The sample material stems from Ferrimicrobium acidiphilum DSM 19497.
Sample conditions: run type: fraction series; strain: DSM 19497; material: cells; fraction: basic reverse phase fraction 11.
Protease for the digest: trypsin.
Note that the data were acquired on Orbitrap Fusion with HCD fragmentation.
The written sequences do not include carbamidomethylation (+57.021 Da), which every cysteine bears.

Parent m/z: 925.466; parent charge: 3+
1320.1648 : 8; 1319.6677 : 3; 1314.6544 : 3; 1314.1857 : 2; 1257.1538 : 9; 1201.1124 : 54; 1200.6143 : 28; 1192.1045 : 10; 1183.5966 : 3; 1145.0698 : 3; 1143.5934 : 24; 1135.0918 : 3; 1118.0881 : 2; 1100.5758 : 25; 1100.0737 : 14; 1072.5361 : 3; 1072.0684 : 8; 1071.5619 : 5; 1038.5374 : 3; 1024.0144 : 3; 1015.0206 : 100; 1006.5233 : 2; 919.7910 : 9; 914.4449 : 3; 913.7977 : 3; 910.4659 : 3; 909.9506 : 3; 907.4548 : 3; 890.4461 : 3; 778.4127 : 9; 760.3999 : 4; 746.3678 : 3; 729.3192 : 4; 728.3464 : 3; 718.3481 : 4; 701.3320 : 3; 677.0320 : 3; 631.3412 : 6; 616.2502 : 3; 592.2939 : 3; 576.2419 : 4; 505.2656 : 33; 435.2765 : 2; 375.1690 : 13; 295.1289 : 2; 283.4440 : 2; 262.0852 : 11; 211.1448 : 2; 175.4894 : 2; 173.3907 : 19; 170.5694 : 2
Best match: M(ox)NLNSGIPLNELSSEIRPQDDLFR
Confidence in the match: probable, 90%
Close rivals: n/a
Modifications: oxidation on M1
Share of listed intensity explained: 70%
Protein match: Neutral endopeptidase (pepO, A0A0D8FS07)
Position in protein: 1-24
Observed mass: 2773.376 Da
Peak labels:
  435.2765 y3+
  890.4461 y7+
  909.9506 y15++
  1015.0206 y17++
  1071.5619 y18++
  1100.0737 y19++
  1143.5934 y20++
  1200.6143 y21++
  1257.1538 y22++
  1314.1857 y23++
  262.0852 b2+
  375.1690 b3+
  576.2419 b5+
  1135.0918 y20-NH3++
  1192.1045 y21-NH3++
  728.3464 b7-H2O+
  729.3192 b7-NH3+
  919.7910 precursor-NH3+++
  211.1448 int IP
  1072.0684 y18++ isotope
  1100.5758 y19++ isotope
  1201.1124 y21++ isotope